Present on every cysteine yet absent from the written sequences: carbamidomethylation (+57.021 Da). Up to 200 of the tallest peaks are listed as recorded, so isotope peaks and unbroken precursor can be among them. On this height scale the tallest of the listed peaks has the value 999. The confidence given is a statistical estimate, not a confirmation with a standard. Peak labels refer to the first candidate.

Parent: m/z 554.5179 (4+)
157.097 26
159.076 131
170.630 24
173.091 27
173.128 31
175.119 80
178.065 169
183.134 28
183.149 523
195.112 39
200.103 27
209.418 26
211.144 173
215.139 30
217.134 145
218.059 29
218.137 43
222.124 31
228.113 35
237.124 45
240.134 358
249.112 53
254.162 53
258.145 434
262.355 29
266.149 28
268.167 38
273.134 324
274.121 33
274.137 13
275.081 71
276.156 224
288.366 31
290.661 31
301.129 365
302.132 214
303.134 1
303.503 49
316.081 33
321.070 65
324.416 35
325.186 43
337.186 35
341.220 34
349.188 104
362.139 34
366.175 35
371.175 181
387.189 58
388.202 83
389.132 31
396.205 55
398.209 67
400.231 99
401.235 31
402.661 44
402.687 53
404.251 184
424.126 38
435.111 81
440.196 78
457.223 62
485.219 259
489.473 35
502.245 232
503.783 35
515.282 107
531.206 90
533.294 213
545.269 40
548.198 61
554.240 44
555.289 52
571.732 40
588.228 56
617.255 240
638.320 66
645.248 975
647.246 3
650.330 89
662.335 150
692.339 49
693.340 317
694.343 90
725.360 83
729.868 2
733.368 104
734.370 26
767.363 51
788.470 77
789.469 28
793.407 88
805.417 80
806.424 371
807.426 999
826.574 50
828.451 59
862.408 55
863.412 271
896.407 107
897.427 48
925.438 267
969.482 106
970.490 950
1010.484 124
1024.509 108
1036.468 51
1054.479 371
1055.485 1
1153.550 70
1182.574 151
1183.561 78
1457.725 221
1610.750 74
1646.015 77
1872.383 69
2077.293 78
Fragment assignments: a2 = 183.149, b2 = 211.144, y2-H2O = 258.145, internal CGG = 275.081, y2 = 276.156, b3 = 371.175, internal EEK = 387.189, y3 = 404.251, internal CCGG = 435.111, y4-H2O = 515.282, b4 = 531.206, y4 = 533.294, b5 = 588.228, a6 = 617.255, b6 = 645.248, y11²⁺ = 650.330, y5 = 662.335, y12-NH3²⁺ = 692.339, y6 = 733.368, y6 iso1 = 734.370, y15-H2O²⁺ = 805.417, y13 = 1457.725
Hits:
* PLCCGGIGTPREPSAEEKEK | 99%
PTMs: only the fixed ones; Molecular formula: C91H151N27O33S2; Error: +0.7 ppm; Bonds covered: 12 of 19; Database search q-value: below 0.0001; Observed mass: 2214.042 Da; Stretches of unproven order: P1-L2, G8-T9, P10-S14, E19-K20

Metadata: Taxon: Schistosoma mansoni. Peptides were produced with trypsin as the protease.